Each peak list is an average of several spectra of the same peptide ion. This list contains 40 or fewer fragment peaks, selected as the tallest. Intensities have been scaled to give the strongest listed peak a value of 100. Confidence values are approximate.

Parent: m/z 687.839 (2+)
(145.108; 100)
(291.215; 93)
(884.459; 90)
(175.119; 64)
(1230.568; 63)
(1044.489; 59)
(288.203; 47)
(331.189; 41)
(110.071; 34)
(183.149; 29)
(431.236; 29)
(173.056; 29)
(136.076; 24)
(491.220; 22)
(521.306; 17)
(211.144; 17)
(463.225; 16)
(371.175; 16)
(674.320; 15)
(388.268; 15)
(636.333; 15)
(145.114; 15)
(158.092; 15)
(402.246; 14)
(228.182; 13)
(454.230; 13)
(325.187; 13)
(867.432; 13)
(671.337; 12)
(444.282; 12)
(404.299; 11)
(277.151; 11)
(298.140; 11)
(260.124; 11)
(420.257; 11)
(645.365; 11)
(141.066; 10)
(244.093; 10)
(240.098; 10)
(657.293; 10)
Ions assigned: tag ion = 145.11, y1-17 = 158.09, y1 = 175.12, int(PIN) = 325.19, b1 = 331.19, int(C(cam)PI) = 371.18, y3 = 431.24, int(PINE) = 454.23, a2 = 463.23, b2 = 491.22, y5-17 = 657.29, y5 = 674.32, y7-17 = 867.43, y7 = 884.46, y8 = 1044.49
Plausible peptides:
* (itraq4)-WC(cam)PINEQQR, 99%
Mods: an iTRAQ 4-plex tag on the N-terminus and carbamidomethylation on C2 | Molecular formula: C56[13C]3H91N18[15N]O17S | Cleavages seen: 5 of 8

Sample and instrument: In terms of species, the sample is from Plasmodium falciparum. Fragmentation was carried out by HCD.